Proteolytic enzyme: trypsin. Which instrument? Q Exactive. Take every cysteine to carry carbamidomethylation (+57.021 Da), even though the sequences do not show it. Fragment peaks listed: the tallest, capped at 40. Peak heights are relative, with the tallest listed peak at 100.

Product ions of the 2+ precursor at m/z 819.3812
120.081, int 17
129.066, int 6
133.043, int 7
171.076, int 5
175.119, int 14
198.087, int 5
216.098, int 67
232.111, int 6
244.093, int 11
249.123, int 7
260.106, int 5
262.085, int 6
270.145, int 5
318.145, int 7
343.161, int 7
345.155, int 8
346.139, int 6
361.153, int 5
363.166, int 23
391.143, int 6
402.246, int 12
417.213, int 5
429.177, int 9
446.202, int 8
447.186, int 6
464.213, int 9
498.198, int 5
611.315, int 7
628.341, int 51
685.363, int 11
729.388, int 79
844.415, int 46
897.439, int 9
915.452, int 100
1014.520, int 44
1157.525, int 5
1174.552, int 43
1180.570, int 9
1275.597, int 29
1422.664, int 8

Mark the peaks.
915.452 (y8) | 729.388 (y6) | 216.098 (b2) | 628.341 (y5) | 844.415 (y7) | 1014.520 (y9) | 1174.552 (y10) | 1275.597 (y11) | 363.166 (b3) | 120.081 (imm(F)) | 175.119 (y1) | 402.246 (y3) | 244.093 (int EN) | 464.213 (b4) | 897.439 (y8-H2O) | 345.155 (b3-H2O) | 446.202 (b4-H2O) | 1422.664 (y12) | 249.123 (int FT) | 133.043 (imm(C(cam))) | 611.315 (y5-NH3) | 447.186 (b4-NH3) | 346.139 (b3-NH3) | 262.085 (int TC) | 232.111 (int CV-CO) | 260.106 (int CV) | 361.153 (int TCV) | 1157.525 (y10-NH3) | 198.087 (b2-H2O)

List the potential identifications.
* TNFTCVADTPENLR (0.99)